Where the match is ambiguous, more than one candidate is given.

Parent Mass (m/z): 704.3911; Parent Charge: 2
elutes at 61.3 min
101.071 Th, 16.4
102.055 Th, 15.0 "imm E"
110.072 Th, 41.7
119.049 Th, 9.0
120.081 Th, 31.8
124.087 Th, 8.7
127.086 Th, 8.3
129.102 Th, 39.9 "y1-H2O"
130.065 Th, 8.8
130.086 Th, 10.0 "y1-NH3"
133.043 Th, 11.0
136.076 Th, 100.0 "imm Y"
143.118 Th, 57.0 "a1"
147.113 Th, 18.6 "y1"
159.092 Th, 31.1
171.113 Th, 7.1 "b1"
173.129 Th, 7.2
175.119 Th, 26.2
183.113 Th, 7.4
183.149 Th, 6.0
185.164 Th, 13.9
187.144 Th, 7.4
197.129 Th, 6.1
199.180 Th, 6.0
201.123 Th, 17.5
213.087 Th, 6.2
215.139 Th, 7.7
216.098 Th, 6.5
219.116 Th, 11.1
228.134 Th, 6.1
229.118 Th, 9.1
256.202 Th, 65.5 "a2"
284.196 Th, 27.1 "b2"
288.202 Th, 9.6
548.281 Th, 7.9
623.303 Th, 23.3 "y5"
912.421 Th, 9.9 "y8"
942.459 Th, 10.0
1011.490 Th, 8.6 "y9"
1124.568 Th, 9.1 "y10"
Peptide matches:
1. [+57.0215]-LLIVSTTPYSEK: probable, 85%
2. something else: outside chance, 15%
Formula: C64H106N14O21
Bonds covered: 6 of 11
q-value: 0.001
Source protein: RuvB-like 2 (RUVBL2, Q9Y230)
Position in protein: 354-365
Precursor neutral mass: 1406.768 Da
Residues whose order the peaks leave open: S5-T7, P8-E11

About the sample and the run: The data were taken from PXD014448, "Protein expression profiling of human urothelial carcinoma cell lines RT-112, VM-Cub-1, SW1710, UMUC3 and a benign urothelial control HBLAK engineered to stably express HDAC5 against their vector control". Sample from Homo sapiens. The sample: strain: UM-UC-3; material: cultured cells; genotype: HDAC5 overexpression (lentiviral); health: urothelial carcinoma; medium: DMEM GlutaMAX with 10% fetal calf serum. enzyme=trypsin. MS instrument: Q Exactive | fragmentation: HCD.